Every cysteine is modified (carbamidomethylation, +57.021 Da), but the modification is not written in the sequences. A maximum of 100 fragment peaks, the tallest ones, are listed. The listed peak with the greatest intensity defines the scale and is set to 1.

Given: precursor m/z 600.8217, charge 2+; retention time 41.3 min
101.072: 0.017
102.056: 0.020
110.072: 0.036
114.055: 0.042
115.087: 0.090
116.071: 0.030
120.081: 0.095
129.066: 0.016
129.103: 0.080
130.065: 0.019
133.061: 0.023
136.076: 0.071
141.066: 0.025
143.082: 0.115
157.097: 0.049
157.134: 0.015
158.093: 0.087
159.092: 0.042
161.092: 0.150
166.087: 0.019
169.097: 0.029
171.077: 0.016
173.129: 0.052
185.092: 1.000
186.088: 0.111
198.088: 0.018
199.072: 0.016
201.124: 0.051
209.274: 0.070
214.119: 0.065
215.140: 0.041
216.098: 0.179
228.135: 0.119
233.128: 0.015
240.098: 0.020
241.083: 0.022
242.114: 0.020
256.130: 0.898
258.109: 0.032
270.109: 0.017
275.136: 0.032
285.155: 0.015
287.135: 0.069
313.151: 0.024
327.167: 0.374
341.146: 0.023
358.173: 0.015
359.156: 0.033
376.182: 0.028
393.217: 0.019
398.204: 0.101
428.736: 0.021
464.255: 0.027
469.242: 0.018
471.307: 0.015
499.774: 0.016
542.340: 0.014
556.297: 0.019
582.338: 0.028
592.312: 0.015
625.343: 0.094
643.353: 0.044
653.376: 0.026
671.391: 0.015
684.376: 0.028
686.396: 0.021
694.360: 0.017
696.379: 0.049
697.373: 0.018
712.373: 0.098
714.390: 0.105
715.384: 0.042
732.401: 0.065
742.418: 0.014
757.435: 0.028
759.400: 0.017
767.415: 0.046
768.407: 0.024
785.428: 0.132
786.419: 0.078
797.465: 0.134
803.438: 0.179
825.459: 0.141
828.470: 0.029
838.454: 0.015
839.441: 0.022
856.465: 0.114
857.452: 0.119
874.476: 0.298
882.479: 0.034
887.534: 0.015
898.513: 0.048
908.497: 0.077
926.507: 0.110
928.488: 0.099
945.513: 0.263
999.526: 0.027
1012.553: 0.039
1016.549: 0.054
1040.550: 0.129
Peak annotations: 161.09 -> y2, 275.14 -> y3, 376.18 -> y4, 732.40 -> y7, 803.44 -> y8, 874.48 -> y9, 945.51 -> y10, 1016.55 -> y11, 114.06 -> b1, 185.09 -> b2, 256.13 -> b3, 327.17 -> b4, 398.20 -> b5, 469.24 -> b6, 625.34 -> b7, 712.37 -> b8, 825.46 -> b9, 926.51 -> b10, 1040.55 -> b11, 556.30 -> b12++, 143.08 -> y2-H2O, 258.11 -> y3-NH3, 358.17 -> y4-H2O, 359.16 -> y4-NH3, 714.39 -> y7-H2O, 785.43 -> y8-H2O, 786.42 -> y8-NH3, 393.22 -> y8-H2O++, 856.47 -> y9-H2O, 857.45 -> y9-NH3, 428.74 -> y9-H2O++, 928.49 -> y10-NH3, 464.26 -> y10-H2O++, 999.53 -> y11-NH3, 499.77 -> y11-H2O++, 694.36 -> b8-H2O, 908.50 -> b10-H2O, 157.10 -> a2, 228.14 -> a3, 684.38 -> a8, 797.47 -> a9, 898.51 -> a10, 1012.55 -> a11, 592.31 -> precursor-NH3++, 158.09 -> int(NA-CO), 173.13 -> int(SI-CO), 186.09 -> int(NA), 198.09 -> int(TN-H2O), 201.12 -> int(SI), 214.12 -> int(AAA), 215.14 -> int(IT), 216.10 -> int(TN), 285.16 -> int(AAAA), 287.14 -> int(TNA)
Peptide call: [+42.0106]-AAAAAARSITNAA (very high)
Explained intensity: 82%
Backbone bonds with an ion: 12 of 12
Protein: 10 kDa heat shock protein, mitochondrial (BOX15_Mlig009160g1, A0A267GPG5)
Stretches of unproven order: none

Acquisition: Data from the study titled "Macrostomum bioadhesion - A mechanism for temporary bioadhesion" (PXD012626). The sample under study is from Macrostomum lignano. Experimental condition: strain: DV1; material: tail tissue; extract: deglycosylated. Proteolytic enzyme: Lys-N. Spectra from Q Exactive, fragmentation method HCD.